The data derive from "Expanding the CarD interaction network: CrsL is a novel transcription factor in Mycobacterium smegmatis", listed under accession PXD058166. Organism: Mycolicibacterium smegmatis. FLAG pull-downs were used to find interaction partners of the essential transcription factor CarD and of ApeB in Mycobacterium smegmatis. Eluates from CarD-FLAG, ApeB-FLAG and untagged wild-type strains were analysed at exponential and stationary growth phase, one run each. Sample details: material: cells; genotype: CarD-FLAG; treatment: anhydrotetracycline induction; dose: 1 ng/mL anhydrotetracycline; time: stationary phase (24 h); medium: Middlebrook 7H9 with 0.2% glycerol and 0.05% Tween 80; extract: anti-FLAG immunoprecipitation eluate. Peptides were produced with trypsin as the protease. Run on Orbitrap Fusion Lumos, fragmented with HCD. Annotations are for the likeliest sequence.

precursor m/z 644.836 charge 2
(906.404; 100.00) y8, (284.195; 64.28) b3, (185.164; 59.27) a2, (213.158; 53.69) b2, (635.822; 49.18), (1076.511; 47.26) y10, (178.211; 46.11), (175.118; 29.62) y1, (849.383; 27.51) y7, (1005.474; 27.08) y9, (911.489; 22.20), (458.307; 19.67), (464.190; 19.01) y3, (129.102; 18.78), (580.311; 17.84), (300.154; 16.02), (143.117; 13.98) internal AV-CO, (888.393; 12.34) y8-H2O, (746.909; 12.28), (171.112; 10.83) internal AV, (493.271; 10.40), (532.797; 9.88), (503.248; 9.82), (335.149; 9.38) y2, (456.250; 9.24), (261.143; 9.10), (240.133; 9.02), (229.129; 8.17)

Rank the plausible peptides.
* VIAVGGQTVEC(+57.02)R, 99%

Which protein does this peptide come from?
Signal peptidase I (lepB, I7FJA4), residues 165 to 176.

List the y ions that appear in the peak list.
y1, y2, y3, y7, y8, y9 and y10.